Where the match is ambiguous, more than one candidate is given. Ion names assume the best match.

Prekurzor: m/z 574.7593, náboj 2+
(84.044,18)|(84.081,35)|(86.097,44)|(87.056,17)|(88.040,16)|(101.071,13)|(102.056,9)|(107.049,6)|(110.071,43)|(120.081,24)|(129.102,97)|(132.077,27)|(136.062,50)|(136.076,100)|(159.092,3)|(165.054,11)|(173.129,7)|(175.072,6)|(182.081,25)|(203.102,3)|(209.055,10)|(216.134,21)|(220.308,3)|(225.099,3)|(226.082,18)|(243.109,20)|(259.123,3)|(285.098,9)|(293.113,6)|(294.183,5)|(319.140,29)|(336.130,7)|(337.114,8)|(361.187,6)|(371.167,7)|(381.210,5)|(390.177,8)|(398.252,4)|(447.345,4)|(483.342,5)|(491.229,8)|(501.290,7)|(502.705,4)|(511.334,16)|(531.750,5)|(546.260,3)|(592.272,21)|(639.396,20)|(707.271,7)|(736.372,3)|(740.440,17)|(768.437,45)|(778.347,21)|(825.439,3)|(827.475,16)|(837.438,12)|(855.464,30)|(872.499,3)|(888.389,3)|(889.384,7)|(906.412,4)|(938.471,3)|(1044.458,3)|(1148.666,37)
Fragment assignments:
* 182.081 = y1 +Y
* 319.140 = y2 +H
* 390.177 = y3 +A
* 491.229 = y4 +T
* 592.272 = y5 +T
* 778.347 = y6 +W
* 906.412 = y7 +Q
* 243.109 = b2 +NQ
* 371.167 = b3 +Q
* 889.384 = y7-NH3
* 225.099 = b2-H2O
* 226.082 = b2-NH3
* 87.056 = a1
* 84.044 = Imm-Q-NH3
* 101.071 = Imm-Q
* 110.071 = Imm-H
* 136.076 = Imm-Y
* 159.092 = Imm-W
Best candidate: NQQWTTAHY
Confidence: almost certain
Elemental formula: C51H69N15O16
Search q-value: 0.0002
Neutral mass: 1147.504 Da
Residues whose order the peaks leave open: N1-Q2

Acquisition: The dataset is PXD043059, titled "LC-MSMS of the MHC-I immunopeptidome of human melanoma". Source species: Homo sapiens. The sample: extract: MHC class I immunoprecipitated peptides. Sample preparation did not include digestion with a protease. Which instrument? orbitrap.